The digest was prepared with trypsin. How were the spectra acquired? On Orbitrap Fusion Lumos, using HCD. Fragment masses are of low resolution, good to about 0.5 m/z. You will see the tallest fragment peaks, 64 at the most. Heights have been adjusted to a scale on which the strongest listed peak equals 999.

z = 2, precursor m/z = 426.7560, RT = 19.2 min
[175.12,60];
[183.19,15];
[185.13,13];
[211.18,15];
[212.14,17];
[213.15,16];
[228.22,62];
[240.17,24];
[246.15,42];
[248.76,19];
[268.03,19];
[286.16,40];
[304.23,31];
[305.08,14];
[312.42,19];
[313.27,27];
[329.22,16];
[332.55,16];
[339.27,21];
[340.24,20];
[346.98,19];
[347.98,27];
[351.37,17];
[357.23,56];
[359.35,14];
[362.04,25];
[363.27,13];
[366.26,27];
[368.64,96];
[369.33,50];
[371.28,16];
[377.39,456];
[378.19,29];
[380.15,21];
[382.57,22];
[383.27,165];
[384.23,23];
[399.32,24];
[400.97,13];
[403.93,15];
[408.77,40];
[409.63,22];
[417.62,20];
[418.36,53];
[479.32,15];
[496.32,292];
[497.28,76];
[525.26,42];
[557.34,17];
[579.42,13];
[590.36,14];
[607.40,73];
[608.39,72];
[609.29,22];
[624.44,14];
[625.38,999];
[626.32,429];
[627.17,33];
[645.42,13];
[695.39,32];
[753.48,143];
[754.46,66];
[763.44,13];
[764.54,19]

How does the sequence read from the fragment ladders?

With a charge of 2+, the precursor at m/z 426.7560 amounts to 851.497 Da as a neutral molecule.

We read the y series from the C-terminus, starting from water plus a proton (19.018):
y1 175.12: +156.10 = R
y2 246.15: +71.03 = A
y3 383.27: +137.12 = H
y4 496.32: +113.05 = L/I
y5 625.38: +129.06 = E
y6 753.48: +128.10 = K/Q
Step from the last y ion to MH+: 99.02 = V

The match is the peptide VKEIHAR. Its calculated mass is 851.498 Da. These steps cannot tell L from I or K from Q.

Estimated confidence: 0.99
Explained peaks:
175.12 → y1+
246.15 → y2+
313.27 → y5++
339.27 → b3-H2O+
357.23 → b3+
366.26 → y3-NH3+
368.64 → y6-H2O++ or y6-NH3++
377.39 → y6++
383.27 → y3+
384.23 → y3+ 13C
496.32 → y4+
497.28 → y4+ 13C
625.38 → y5+
626.32 → y5+ 13C
753.48 → y6+
754.46 → y6+ 13C